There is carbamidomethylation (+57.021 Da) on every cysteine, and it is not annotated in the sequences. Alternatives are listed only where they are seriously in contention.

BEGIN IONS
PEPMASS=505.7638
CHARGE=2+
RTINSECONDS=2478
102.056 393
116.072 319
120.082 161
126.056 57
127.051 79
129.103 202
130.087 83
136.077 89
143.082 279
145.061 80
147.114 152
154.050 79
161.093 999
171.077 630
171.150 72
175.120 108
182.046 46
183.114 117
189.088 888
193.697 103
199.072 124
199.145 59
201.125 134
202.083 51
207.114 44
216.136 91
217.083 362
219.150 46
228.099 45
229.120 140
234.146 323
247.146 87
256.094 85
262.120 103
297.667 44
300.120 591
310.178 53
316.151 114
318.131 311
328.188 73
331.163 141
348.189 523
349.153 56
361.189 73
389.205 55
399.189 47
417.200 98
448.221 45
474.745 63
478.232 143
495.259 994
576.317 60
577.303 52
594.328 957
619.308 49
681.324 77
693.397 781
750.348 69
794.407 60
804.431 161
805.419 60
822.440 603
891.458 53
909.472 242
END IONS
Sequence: TSEVVFNSK
ID confidence: 99%
Other contenders: none
PTMs: none | Molecular formula: C44H71N11O16 | Error: +5.0 ppm | Explained intensity: 86% | Bonds covered: 8 of 8 | Protein: Galectin-7 (LGALS7, P47929) | Position in protein: 57-65 | Precursor neutral mass: 1009.513 Da | Residues the ladder does not order: none
Assigned peaks: 161.093 a2, 495.259 y4, 594.328 y5, 189.088 b2, 693.397 y6, 171.077 b2-H2O, 822.440 y7, 300.120 b3-H2O, 348.189 y3, 102.056 E immonium, 217.083 int. SE, 234.146 y2, 318.131 b3, 909.472 y8, 129.103 y1-H2O, 120.082 F immonium, 804.431 y7-H2O, 147.114 y1, 478.232 y4-NH3, 331.163 y3-NH3, 229.120 int. EV, 201.125 int. EV-CO, 199.072 int. SE-H2O, 316.151 int. SEV, 262.120 int. FN, 417.200 b4, 216.136 y2-H2O, 247.146 int. VF, 130.087 y1-NH3, 361.189 int. VFN, 328.188 int. EVV, 171.150 int. VV-CO, 576.317 y5-H2O, 805.419 y7-NH3, 199.145 int. VV, 349.153 int. FNS, 389.205 a4, 891.458 y8-H2O, 310.178 int. EVV-H2O, 577.303 y5-NH3, 202.083 int. NS, 399.189 b4-H2O, 219.150 int. VF-CO, 448.221 int. VFNS, 297.667 y5^2+

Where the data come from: Sample: Homo sapiens. The sample: material: saliva; clinical group: healthy; fraction: 8. Precursors were fragmented using HCD.